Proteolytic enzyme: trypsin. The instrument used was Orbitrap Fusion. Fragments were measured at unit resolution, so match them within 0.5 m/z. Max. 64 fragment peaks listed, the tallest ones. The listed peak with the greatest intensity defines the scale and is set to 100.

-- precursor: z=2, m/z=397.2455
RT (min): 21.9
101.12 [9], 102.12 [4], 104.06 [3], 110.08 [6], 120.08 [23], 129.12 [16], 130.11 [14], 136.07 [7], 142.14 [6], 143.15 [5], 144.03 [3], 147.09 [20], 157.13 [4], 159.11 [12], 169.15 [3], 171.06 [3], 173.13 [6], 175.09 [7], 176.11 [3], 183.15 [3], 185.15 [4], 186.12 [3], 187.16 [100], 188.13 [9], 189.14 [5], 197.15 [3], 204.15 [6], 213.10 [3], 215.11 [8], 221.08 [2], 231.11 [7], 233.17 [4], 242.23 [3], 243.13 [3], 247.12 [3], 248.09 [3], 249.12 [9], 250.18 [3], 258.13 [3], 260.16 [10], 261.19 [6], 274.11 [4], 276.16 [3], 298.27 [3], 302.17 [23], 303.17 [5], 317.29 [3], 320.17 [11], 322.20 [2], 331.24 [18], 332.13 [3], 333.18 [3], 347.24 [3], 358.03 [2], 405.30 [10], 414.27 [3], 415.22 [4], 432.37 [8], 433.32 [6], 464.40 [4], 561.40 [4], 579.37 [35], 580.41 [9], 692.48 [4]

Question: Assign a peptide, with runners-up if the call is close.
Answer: TIFTAIK (prob. 99%)

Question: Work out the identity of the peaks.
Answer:
m/z 147.09: y1
m/z 260.16: y2
m/z 331.24: y3
m/z 432.37: y4
m/z 579.37: y5
m/z 692.48: y6
m/z 215.11: b2
m/z 129.12: y1-H2O
m/z 242.23: y2-H2O
m/z 414.27: y4-H2O
m/z 415.22: y4-NH3
m/z 561.40: y5-H2O
m/z 197.15: b2-H2O
m/z 187.16: a2
m/z 120.08: imm F
m/z 580.41: y5+i

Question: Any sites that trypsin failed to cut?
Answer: No site was missed.

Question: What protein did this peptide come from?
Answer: Cytochrome b/b6 domain (Nmar_1543, A9A4Y5), residues 26 to 32.

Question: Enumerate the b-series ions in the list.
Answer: b2.

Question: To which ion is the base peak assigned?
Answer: That's a2 at m/z 187.16, in other words the first 2 residues (TI), charge 1+, minus CO.